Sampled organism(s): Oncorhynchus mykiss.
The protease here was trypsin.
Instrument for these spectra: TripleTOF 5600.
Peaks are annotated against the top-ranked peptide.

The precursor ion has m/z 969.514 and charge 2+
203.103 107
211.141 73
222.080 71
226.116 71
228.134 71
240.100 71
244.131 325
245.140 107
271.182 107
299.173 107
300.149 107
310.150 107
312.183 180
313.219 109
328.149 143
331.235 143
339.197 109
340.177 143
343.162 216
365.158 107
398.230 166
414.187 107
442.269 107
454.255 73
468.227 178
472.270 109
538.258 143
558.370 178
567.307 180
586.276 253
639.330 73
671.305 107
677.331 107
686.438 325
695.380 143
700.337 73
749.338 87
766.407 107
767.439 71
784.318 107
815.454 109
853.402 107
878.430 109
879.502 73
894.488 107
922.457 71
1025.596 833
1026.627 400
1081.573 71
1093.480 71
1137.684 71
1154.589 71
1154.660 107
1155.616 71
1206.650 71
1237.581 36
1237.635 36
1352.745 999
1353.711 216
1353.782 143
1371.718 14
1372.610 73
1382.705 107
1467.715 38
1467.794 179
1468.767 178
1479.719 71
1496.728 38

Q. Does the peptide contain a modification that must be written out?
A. No modifications to list.

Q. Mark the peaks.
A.
- y3 +AIK, 331.235
- y5 +VQ, 558.370
- y8 +EGA, 815.454
- y10 +PL, 1025.596
- y11 +E, 1154.660
- y13 +PT, 1352.745
- y14 +D, 1467.794
- b3 +TAA, 244.131
- b6 +LND, 586.276
- b15, 1479.719
- y4-NH3, 442.269
- b3-H2O, 226.116
- b4-H2O, 339.197
- int. GAV, 228.134
- int. ALN, 299.173
- int. PTE, 328.149
- int. LND, 343.162

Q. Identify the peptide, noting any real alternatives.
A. TAALNDPTEPLEGAVQAIK, 99%